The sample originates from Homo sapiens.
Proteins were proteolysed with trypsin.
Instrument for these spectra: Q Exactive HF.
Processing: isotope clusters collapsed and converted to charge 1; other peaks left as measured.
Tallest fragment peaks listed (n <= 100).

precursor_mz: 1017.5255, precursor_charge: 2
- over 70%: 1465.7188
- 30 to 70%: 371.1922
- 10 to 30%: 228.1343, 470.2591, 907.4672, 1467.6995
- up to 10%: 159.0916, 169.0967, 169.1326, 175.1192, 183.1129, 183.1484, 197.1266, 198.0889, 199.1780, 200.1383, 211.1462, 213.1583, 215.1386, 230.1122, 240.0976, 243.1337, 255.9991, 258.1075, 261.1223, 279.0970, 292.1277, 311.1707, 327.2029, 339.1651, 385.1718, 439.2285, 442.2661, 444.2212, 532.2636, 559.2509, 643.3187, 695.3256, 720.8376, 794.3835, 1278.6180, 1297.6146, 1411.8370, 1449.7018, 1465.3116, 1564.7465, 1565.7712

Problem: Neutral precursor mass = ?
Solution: Neutral mass = 2 × (m/z − 1.00728) = 2033.036 Da.

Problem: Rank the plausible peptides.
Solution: LEQVVPAFQDLVYGWNR [almost certain, 99%]

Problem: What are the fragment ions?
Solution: y1 (175.12), y4 (532.26), y5 (695.33), y6 (794.38), y7 (907.47), y10 (1297.61), y12 (1465.72), b2 (243.13), b3 (371.19), b4 (470.26), a2 (215.14), a4 (442.27), int(PA) (169.10), int(VP-CO) (169.13), int(VP) (197.13), int(QV-CO) (200.14), int(LV) (213.16), int(QV) (228.13), int(EQ-CO) (230.11), int(EQ-H2O) (240.10), int(EQ) (258.11), int(QVV) (327.20), int(PAFQ) (444.22), int(PAFQD) (559.25), immonium W (159.09)

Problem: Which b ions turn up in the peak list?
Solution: b2, b3 and b4.

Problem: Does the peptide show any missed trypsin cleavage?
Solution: None were missed.

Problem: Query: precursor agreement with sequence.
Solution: Theoretical m/z 1017.5258; mass error -0.3 ppm.